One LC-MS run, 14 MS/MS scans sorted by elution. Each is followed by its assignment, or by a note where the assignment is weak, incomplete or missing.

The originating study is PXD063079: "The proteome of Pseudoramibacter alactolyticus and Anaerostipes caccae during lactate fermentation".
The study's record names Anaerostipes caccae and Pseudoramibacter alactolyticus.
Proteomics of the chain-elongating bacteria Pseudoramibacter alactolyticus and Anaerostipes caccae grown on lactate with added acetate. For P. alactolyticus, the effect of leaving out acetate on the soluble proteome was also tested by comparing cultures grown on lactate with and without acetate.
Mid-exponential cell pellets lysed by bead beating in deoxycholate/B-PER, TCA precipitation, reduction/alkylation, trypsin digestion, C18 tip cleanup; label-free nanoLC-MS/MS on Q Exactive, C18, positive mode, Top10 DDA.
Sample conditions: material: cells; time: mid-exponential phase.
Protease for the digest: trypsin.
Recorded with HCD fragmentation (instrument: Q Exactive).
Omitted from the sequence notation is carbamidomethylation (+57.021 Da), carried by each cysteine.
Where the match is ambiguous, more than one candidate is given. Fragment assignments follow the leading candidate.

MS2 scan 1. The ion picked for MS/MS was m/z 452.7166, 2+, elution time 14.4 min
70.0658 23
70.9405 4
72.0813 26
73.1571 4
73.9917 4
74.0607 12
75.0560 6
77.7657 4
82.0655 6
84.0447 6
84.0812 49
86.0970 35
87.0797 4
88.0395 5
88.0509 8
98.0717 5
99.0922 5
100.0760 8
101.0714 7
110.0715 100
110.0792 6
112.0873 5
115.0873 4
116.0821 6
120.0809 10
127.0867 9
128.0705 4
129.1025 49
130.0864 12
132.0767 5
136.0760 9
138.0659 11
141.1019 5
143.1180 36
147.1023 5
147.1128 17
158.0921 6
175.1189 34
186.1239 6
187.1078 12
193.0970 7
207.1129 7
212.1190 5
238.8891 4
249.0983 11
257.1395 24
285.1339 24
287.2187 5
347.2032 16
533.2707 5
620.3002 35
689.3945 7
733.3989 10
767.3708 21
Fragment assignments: 74.06: imm(T), 88.04: imm(D), 110.07: imm(H), 112.09: imm(R-NH3), 120.08: imm(F), 158.09: y(1)-NH3+, 175.12: y(1)+, 257.14: a(2)+, 285.13: b(2)+, 347.20: y(3)+, 533.27: y(5)+, 620.30: y(6)+, 767.37: y(7)+
Leading candidate: HFSADATR (very high)
Modified residues: none

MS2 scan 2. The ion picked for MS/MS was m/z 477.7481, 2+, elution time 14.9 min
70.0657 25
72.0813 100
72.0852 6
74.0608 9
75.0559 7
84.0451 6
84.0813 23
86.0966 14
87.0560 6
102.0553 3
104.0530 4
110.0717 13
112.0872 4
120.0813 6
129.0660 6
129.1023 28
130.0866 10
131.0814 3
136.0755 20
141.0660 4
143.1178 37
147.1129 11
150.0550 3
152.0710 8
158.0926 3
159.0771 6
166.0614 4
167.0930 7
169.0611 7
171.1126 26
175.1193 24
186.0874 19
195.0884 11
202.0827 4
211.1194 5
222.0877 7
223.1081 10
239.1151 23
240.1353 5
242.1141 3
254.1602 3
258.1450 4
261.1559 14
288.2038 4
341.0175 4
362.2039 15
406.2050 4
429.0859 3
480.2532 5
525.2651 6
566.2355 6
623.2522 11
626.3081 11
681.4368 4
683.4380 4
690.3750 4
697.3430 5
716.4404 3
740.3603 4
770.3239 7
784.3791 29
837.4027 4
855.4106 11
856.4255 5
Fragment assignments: 72.08: imm(V), 74.06: imm(T), 84.08: imm(K-NH3), 129.10: y(1)-H2O+, 130.09: y(1)-NH3+, 131.08: AS-CO internal, 136.08: imm(Y), 141.07: AS-H2O internal, 143.12: a(2)+, 147.11: y(1)+, 159.08: AS internal, 171.11: b(2)+, 240.14: b(3)-H2O+, 258.15: b(3)+, 261.16: y(3)+, 362.20: y(4)+, 525.27: y(5)+, 626.31: y(6)+, 697.34: y(7)+, 784.38: y(8)+, 837.40: y(9)-H2O+, 855.41: y(9)+
Leading candidate: VASATYTGGK (very high)
Modified residues: none

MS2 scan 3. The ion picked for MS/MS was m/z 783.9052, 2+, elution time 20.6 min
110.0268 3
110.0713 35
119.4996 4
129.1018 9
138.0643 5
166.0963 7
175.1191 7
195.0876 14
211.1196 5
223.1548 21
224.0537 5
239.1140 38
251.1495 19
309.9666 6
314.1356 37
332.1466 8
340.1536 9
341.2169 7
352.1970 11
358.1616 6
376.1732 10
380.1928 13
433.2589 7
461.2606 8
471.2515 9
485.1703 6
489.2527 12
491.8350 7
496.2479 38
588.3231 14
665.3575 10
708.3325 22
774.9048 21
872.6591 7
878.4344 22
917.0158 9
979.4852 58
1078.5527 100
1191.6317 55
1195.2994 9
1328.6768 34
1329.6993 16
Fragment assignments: 110.07: imm(H), 175.12: y(1)+, 211.12: a(2)+, 223.15: HI-CO internal, 239.11: b(2)+, 251.15: HI internal, 314.14: PDT internal, 352.20: THI internal, 358.16: b(3)-H2O+, 376.17: b(3)+, 461.26: a(4)+, 471.25: b(4)-H2O+, 489.25: b(4)+, 496.25: y(4)+, 588.32: b(5)+, 708.33: y(6)+, 774.90: prec-H2O++, 878.43: y(8)+, 979.49: y(9)+, 1078.55: y(10)+, 1191.63: y(11)+, 1328.68: y(12)+
Leading candidate: HTHIVTGLPDTYGR (very high)
Modified residues: none

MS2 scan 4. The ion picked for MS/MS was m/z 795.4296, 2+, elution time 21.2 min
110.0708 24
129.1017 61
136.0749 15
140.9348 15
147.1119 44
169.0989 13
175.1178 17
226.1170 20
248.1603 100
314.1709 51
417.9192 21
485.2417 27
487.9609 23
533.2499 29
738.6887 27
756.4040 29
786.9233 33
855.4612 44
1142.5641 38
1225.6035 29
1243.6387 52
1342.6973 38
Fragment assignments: 129.10: y(1)-H2O+, 147.11: y(1)+, 248.16: y(2)+, 485.24: b(4)+, 756.40: b(7)+, 786.92: prec-NH3++, 855.46: b(8)+, 1142.56: b(11)+, 1225.60: b(12)-H2O+, 1243.64: b(12)+, 1342.70: b(13)+
Leading candidate: NRVDTLGVSEATVTK (very high)
Modified residues: none

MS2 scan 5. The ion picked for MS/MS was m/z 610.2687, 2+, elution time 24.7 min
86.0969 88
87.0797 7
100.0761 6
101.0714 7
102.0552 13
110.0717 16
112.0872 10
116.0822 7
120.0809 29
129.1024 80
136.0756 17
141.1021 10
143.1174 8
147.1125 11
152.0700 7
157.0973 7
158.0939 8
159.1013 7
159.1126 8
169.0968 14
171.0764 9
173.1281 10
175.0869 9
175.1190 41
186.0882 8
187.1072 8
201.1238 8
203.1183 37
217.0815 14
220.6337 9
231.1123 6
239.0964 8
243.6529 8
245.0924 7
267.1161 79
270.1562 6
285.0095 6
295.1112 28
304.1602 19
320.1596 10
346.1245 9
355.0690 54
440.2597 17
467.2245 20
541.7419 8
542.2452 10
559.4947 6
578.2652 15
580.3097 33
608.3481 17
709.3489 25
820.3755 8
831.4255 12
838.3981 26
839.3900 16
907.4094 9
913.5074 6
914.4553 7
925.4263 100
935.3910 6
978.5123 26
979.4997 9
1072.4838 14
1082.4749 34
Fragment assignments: 86.10: imm(L/I), 102.06: imm(E), 112.09: imm(R-NH3), 120.08: imm(F), 136.08: imm(Y), 158.09: y(1)-NH3+, 175.12: y(1)+, 217.08: SE internal, 231.11: b(2)-CH4SO+, 267.12: a(2)+, 295.11: b(2)+, 304.16: y(2)+, 346.12: SEE internal, 467.22: y(3)+, 578.27: prec-CH4SO++, 580.31: y(4)+, 709.35: y(5)+, 838.40: y(6)+, 907.41: y(7)-H2O+, 925.43: y(7)+
Leading candidate: M(+15.99)FSEELYER (very high)
Modified residues: oxidation on M1

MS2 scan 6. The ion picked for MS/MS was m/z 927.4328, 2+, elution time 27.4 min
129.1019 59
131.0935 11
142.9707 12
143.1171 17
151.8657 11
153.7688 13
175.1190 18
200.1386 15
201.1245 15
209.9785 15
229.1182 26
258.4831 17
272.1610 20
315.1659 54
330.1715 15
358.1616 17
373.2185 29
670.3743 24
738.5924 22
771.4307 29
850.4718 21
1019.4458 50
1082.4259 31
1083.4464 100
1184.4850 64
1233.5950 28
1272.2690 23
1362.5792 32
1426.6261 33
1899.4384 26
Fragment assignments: 175.12: y(1)+, 200.14: b(2)+, 201.12: DI-CO internal, 229.12: DI internal, 315.17: b(3)+, 358.16: DIE internal, 670.37: b(6)+, 771.43: b(7)+, 850.47: b(8)-H2O+, 1019.45: y(8)-CH4SO+, 1083.45: y(8)+, 1184.49: y(9)+, 1426.63: y(11)+
Leading candidate: AKDIELTPM(+15.99)EEDYQR (high)
Modified residues: oxidation on M9

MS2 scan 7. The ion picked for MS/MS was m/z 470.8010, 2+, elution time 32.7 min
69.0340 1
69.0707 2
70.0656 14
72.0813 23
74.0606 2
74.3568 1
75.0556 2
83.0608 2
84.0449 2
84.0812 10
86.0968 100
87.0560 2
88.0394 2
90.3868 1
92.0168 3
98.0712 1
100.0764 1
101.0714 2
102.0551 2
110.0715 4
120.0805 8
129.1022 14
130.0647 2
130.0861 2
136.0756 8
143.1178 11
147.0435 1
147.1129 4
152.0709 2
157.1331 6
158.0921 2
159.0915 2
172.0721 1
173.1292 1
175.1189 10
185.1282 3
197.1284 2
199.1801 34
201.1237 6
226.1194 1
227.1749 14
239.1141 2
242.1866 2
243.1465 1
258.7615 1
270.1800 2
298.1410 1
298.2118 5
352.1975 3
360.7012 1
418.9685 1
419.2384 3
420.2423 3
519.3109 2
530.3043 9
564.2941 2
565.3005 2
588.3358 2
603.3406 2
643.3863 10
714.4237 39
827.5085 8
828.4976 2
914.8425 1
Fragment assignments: 84.04: imm(Q-NH3), 86.10: imm(L/I), 87.06: imm(N), 101.07: imm(Q), 157.13: LA-CO internal, 158.09: y(1)-NH3+, 175.12: y(1)+, 185.13: LA internal, 199.18: a(2)+, 227.17: b(2)+, 298.21: b(3)+, 530.30: y(4)+, 643.39: y(5)+, 714.42: y(6)+, 827.51: y(7)+
Leading candidate: LLALNQLR (high)
Modified residues: none

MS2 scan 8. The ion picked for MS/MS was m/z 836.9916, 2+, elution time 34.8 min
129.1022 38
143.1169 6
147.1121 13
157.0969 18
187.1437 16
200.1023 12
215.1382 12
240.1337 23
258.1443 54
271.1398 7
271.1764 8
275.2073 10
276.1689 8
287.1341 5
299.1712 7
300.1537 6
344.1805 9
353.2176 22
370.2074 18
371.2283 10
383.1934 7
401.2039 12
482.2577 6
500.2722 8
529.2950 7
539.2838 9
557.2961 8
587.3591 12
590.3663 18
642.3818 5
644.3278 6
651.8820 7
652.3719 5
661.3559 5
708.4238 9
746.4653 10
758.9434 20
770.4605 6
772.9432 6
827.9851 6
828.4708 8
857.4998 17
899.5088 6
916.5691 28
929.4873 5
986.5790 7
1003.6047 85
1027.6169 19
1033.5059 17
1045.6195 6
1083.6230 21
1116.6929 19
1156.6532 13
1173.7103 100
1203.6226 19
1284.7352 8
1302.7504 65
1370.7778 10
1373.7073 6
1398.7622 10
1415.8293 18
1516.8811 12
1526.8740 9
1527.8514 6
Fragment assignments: 129.10: a(2)+, 147.11: y(1)+, 157.10: b(2)+, 187.14: TL-CO internal, 215.14: TL internal, 240.13: b(3)-H2O+, 258.14: b(3)+, 275.21: y(2)+, 276.17: FK internal, 300.15: LEG internal, 344.18: TLE internal, 353.22: b(4)-H2O+, 371.23: b(4)+, 401.20: TLEG internal, 482.26: b(5)-H2O+, 500.27: b(5)+, 529.30: a(6)+, 539.28: b(6)-H2O+, 557.30: b(6)+, 587.36: y(11)++, 590.37: y(5)+, 651.88: y(12)++, 652.37: b(7)-H2O+, 708.42: y(13)++, 746.47: y(6)+, 758.94: y(14)++, 827.99: prec-H2O++, 828.47: prec-NH3++, 916.57: y(8)+, 986.58: y(9)-NH3+, 1003.60: y(9)+, 1083.62: b(11)+, 1116.69: y(10)+, 1173.71: y(11)+, 1284.74: y(12)-H2O+, 1302.75: y(12)+, 1370.78: a(14)+, 1398.76: b(14)+, 1415.83: y(13)+, 1516.88: y(14)+, 1526.87: b(15)+
Leading candidate: GVTLEGISGLRPAFKK (very high)
Modified residues: none

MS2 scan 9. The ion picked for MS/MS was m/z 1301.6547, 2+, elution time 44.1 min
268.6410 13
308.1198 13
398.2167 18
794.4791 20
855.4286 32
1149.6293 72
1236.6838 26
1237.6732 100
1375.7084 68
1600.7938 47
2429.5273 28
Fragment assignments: 398.22: b(3)+, 855.43: b(7)+, 1149.63: y(10)+, 1375.71: y(12)+
Leading candidate: FLHTLENM(+15.99)GPAPEPNLTVLYSSR (low)

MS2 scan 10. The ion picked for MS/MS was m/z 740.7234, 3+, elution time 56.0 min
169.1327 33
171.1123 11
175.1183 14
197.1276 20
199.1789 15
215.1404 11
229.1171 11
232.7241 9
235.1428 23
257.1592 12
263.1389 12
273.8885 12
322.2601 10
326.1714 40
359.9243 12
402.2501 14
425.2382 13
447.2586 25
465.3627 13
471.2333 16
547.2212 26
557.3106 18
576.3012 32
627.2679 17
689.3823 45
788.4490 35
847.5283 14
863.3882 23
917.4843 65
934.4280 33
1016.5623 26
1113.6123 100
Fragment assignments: 169.13: PV-CO internal, 197.13: PV internal, 229.12: VE internal, 235.14: a(2)+, 257.16: y(2)-H2O+, 263.14: b(2)+, 326.17: PVE internal, 425.24: PVEV internal, 447.26: y(4)+, 557.31: y(10)++, 576.30: y(5)+, 689.38: y(6)+, 788.45: y(7)+, 917.48: y(8)+, 1016.56: y(9)+, 1113.61: y(10)+
Leading candidate: VYNFSAGPSALPVEVLETAQK (high)
Modified residues: none

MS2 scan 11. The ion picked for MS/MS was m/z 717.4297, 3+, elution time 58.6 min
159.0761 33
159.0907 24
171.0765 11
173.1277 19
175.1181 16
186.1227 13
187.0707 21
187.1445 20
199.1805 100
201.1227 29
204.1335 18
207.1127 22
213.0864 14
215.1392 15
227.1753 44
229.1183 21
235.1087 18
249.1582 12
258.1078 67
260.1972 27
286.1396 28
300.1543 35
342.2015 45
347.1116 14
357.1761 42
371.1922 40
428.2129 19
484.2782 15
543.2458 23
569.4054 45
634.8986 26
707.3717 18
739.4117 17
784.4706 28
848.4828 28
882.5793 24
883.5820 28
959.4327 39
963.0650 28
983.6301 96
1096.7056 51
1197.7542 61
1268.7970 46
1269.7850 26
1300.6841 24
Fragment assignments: 159.08: TG internal, 187.07: DA internal, 187.14: TI-CO internal, 199.18: a(2)+, 201.12: LD-CO internal, 215.14: TI internal, 227.18: b(2)+, 229.12: LD internal, 258.11: DAA internal, 260.20: y(2)+, 286.14: VAD internal, 300.15: LDA internal, 342.20: b(3)+, 357.18: DAAV internal, 371.19: LDAA internal, 484.28: b(5)+, 569.41: y(5)+, 634.90: y(12)++, 784.47: y(15)++, 882.58: y(8)+, 983.63: y(9)+, 1096.71: y(10)+, 1197.75: y(11)+, 1268.80: y(12)+
Leading candidate: LLDAAVADLATITGQKPIVLK (very high)
Modified residues: none

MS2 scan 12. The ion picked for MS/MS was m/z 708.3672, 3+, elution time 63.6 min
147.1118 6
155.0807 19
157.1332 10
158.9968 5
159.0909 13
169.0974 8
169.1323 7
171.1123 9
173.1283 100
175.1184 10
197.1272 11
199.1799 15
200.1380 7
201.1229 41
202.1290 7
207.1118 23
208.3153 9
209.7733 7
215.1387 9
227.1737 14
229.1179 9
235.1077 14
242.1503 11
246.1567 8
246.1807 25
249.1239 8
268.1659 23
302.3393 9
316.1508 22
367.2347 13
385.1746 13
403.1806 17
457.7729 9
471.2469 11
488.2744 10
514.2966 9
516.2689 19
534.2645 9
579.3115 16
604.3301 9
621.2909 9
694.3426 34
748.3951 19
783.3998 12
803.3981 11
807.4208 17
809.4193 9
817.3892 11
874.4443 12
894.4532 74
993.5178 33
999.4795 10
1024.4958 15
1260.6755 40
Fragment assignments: 147.11: y(1)+, 155.08: PG internal, 171.11: GL internal, 173.13: a(2)+, 199.18: LI-CO internal, 201.12: b(2)+, 227.17: LI internal, 229.12: DL internal, 246.18: y(2)+, 268.17: PGL internal, 316.15: ISD internal, 367.23: PGLV internal, 385.17: b(4)-H2O+, 403.18: b(4)+, 516.27: b(5)+, 579.31: y(5)+, 694.34: y(6)+, 807.42: y(7)+, 894.45: y(8)+, 993.52: y(9)+, 999.48: b(10)-H2O+, 1260.68: y(12)+
Leading candidate: SISDLISM(+15.99)PGLVSLDFADVK (very high)
Modified residues: oxidation on M8

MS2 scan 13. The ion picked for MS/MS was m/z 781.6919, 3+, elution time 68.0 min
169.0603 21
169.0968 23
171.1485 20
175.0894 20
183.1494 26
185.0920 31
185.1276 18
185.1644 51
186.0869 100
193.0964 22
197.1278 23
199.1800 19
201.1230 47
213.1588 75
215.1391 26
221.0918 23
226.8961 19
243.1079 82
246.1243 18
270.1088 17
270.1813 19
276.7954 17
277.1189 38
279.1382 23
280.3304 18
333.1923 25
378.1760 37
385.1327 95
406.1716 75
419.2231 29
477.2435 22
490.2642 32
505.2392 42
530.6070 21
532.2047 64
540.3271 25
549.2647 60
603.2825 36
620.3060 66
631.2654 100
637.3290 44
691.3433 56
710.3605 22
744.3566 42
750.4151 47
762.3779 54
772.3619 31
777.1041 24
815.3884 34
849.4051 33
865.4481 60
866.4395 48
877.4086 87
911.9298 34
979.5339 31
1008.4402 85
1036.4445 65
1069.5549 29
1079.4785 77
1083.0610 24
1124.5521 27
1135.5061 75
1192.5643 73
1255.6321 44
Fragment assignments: 169.06: b(2)-NH3+, 186.09: b(2)+, 243.11: b(3)+, 333.19: y(2)+, 378.18: a(4)+, 406.17: b(4)+, 477.24: a(5)+, 505.24: b(5)+, 549.26: y(4)+, 603.28: y(5)-NH3+, 620.31: y(5)+, 691.34: y(6)+, 744.36: y(7)-H2O+, 762.38: y(7)+, 877.41: y(8)+, 1008.44: y(9)+, 1079.48: y(10)+, 1192.56: y(11)+
Leading candidate: NAGYVP(+15.99)GDDFVLAMDAAASEWK (high)
Modified residues: oxidation on P6

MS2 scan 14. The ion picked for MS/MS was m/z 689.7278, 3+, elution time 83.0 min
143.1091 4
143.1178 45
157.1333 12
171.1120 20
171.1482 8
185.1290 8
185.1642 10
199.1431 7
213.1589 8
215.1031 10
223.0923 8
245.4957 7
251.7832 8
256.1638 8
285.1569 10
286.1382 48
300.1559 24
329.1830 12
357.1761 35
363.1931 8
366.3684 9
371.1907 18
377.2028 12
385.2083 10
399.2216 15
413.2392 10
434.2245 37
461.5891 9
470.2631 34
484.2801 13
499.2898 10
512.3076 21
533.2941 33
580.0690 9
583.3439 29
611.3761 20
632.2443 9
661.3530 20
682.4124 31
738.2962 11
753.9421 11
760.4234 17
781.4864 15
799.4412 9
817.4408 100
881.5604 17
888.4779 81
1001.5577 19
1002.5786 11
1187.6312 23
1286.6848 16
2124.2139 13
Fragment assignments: 143.12: a(2)+, 157.13: AI-CO internal, 171.11: b(2)+, 171.15: VV-CO internal, 185.13: AI internal, 185.16: IV-CO internal, 199.14: VV internal, 213.16: IV internal, 215.10: VD internal, 256.16: ALA internal, 285.16: GVQ internal, 286.14: b(3)+, 300.16: DAI internal, 329.18: a(4)+, 357.18: b(4)+, 371.19: DALA internal, 377.20: y(3)+, 385.21: VVDA internal, 399.22: VDAI internal, 413.24: DAII internal, 434.22: y(4)+, 470.26: b(5)+, 533.29: y(5)+, 583.34: b(6)+, 661.35: y(6)+, 682.41: b(7)+, 760.42: y(7)+, 781.49: b(8)+, 799.44: y(8)-H2O+, 817.44: y(8)+, 888.48: y(9)+, 1001.56: y(10)+, 1187.63: y(12)+, 1286.68: y(13)+
Leading candidate: AVDAIIVVVDALAGVQVGTEK (very high)
Modified residues: none